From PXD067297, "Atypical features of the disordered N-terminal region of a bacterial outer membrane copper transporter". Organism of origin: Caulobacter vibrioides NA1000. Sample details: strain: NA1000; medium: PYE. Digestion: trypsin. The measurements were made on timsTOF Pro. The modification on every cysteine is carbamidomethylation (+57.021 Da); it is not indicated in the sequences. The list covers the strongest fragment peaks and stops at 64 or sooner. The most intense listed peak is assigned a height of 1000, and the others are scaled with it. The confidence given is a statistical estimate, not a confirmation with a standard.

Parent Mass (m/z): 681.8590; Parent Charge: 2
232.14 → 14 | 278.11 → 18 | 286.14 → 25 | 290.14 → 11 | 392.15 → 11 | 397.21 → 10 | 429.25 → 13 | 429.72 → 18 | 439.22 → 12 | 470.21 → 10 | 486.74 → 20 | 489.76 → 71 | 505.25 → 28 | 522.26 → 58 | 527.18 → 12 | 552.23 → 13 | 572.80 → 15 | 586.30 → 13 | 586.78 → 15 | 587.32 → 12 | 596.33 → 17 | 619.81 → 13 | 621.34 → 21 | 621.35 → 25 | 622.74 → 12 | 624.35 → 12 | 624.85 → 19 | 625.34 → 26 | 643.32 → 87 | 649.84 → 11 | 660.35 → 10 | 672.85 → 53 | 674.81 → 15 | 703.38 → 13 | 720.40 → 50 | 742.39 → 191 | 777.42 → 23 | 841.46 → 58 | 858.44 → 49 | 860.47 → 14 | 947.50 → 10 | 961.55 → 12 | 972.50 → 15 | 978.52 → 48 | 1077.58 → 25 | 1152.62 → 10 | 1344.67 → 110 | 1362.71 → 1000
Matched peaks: y2 +GR 232.14 | y5 +PEQ 586.30 | y6 +G 643.32 | y7 +V 742.39 | y8 +V 841.46 | y9 +H 978.52 | y9(2+) 489.76 | y10 +V 1077.58 | y12(2+) +GI 624.35 | b3 +N[+0.9840]GI 286.14 | b5 +VH 522.26 | b6 +V 621.34 | b7 +V 720.40 | b8 +G 777.42 | y11-17(2+) 587.32 | b5-17 505.25 | b7-17 703.38 | p-18(2+) 672.85 | p 1362.71
Match: N[+0.9840]GIVHVVGPEQGR (confidence 75%) / something else (confidence 25%)
Precursor neutral mass: 1361.703 Da